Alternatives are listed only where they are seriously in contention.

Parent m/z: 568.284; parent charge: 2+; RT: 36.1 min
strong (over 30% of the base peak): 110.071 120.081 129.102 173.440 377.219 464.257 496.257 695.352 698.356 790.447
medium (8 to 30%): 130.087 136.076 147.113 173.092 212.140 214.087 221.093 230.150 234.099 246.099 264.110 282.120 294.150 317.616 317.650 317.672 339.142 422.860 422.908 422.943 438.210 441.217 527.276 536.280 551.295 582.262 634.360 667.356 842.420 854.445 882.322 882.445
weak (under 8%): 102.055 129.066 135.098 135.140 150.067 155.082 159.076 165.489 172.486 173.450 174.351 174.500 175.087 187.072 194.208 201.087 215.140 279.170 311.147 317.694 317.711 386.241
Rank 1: GSHGVSGIFM[+15.9949]K, 99%
Mods: oxidation on M10
Chemical formula: C49H78N14O15S
Calculated mass: 1134.5492 Da
Explained intensity: 61%
Bonds covered: 8 of 10
From protein: Endoplasmic reticulum-Golgi intermediate compartment protein 2 (ERGIC2, Q96RQ1)
Location: 284-294
Taxon: Homo sapiens
Order not fixed by the main ion series: G1-S2, S6-G7
Peak labels:
110.071: imm H
120.081: imm F
129.102: y1-H2O
130.087: y1-NH3
147.113: y1
230.150: y2-CH4SO
264.110: b3-H2O
282.120: b3
294.150: y2
311.147: a4
339.142: b4
377.219: y3-CH4SO
438.210: b5
441.217: y3
464.257: y9-CH4SO²⁺
496.257: y9²⁺
536.280: parent-CH4SO²⁺
582.262: b7
634.360: y6-CH4SO
667.356: a8
695.352: b8
698.356: y6
790.447: y8-CH4SO
842.420: b9
854.445: y8

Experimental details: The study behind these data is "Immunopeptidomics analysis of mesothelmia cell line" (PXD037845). Derived from Homo sapiens. Note that the peptides were measured with no protease digestion. The measurements were made on Orbitrap Fusion.